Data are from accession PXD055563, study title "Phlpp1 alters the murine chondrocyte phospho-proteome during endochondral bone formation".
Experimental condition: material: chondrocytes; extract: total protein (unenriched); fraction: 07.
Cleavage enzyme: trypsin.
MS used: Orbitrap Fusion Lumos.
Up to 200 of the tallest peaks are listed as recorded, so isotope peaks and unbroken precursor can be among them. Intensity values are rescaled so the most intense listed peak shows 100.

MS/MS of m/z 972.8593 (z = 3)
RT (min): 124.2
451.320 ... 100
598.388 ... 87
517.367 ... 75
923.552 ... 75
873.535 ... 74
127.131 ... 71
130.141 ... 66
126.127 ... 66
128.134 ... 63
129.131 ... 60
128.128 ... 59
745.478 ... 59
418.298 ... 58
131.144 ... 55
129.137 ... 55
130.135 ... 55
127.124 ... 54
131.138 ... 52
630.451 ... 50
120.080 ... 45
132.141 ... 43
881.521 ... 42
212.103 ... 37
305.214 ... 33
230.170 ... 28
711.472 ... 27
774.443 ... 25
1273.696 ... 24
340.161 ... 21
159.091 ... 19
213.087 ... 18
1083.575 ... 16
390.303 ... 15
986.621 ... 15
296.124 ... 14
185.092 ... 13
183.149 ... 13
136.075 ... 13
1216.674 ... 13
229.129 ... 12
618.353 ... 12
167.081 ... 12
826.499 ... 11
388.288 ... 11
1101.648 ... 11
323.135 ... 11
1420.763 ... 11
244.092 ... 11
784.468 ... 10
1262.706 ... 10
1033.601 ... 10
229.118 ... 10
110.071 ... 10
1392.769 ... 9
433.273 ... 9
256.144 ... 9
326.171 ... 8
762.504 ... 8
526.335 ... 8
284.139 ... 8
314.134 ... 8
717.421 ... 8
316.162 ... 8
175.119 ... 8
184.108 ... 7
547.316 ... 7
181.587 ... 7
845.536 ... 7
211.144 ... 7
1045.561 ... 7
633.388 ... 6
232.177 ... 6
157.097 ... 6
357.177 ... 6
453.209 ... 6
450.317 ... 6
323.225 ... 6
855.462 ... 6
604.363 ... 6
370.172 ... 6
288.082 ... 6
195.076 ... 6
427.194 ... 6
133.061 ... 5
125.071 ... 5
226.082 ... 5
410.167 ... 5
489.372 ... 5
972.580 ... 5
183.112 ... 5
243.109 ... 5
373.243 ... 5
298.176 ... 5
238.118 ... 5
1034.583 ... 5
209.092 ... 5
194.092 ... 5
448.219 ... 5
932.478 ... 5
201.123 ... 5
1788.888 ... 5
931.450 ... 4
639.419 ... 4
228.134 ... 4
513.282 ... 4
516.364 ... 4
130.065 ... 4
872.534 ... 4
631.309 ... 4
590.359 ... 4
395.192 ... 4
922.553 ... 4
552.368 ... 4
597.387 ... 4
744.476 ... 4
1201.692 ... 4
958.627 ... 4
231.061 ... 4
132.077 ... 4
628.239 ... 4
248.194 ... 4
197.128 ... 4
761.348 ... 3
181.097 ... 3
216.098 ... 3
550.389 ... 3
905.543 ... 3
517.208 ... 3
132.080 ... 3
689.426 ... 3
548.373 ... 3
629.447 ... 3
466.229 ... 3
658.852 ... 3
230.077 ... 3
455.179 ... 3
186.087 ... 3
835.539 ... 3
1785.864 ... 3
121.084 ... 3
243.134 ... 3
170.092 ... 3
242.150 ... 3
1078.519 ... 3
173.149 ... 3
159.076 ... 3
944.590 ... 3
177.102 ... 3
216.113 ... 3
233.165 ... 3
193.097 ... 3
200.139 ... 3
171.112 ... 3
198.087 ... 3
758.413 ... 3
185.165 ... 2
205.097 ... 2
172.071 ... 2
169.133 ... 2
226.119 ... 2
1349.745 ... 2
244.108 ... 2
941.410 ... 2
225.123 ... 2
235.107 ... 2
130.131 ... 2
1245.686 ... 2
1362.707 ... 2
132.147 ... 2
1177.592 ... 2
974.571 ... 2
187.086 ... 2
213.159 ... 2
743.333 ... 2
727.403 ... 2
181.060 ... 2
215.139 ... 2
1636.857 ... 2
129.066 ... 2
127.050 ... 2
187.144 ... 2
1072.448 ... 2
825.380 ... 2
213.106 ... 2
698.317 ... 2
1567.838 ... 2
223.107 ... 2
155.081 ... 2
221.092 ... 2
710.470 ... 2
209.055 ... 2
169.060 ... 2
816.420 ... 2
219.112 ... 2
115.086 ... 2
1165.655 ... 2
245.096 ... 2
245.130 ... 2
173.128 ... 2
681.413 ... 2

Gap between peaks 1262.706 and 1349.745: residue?
A gap of 87.039 fits serine (S), residue mass 87.032.

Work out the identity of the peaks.
ion	m/z
y1+ +K[+304.2071]	451.32
y2+ +F	598.39
y3+ +L	711.47
y4+ +D	826.50
y5+ +P	923.55
y7+ +NQ	1165.66
y8+ +P	1262.71
y9+ +S	1349.75
b1+ +[+304.2071]-L	418.30
b2+ +V	517.37
b3+ +I	630.45
b4+ +D	745.48
b5+ +Q	873.54
b6+ +I	986.62
b7+ +D	1101.65
b8+ +N[+0.9840]	1216.67
b9+ +G	1273.70
b10+ +F	1420.76
b11+ +F	1567.84
y5-H2O+	905.54
y6-H2O+	1033.60
y6-NH3+	1034.58
y8-NH3+	1245.69
b12-H2O+	1636.86
a1+	390.30
a2+	489.37
a5+	845.54
a6+	958.63
a10+	1392.77
int. SP-CO	157.10
int. SP-H2O	167.08
int. GF-CO	177.10
int. PN-CO	184.11
int. SP	185.09
int. VI-CO	185.17
int. ID-CO	201.12
int. GF	205.10
int. PN	212.10
int. PD	213.09
int. VI	213.16
int. DQ-CO	216.10
int. QP	226.12
int. ID	229.12
int. DN[+0.9840]	231.06
int. FS	235.11
int. QI	242.15
int. NQ	243.11
int. DQ	244.09
int. DN[+0.9840]G	288.08
int. PDL	326.17
int. PNQ	340.16
int. IDQ	357.18
int. SPNQ	427.19
imm(F)	120.08
tag ion	305.21
reporter	126.13
reporter	127.12
reporter	127.13
reporter	128.13
reporter	128.13
reporter	129.13
reporter	129.14
reporter	130.13
reporter	130.14
reporter	130.14
reporter	131.14
reporter	131.14
reporter	132.14
reporter	132.15
imm(F) M+1	121.08
int. PN M+1	213.11
int. DQ M+1	245.10

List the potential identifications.
[+304.2071]-LVIDQIDN[+0.9840]GFFSPNQPDLFK[+304.2071] [very strong, 99%]

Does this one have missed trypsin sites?
No.

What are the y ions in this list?
y1, y2, y3, y4, y5, y7, y8 and y9.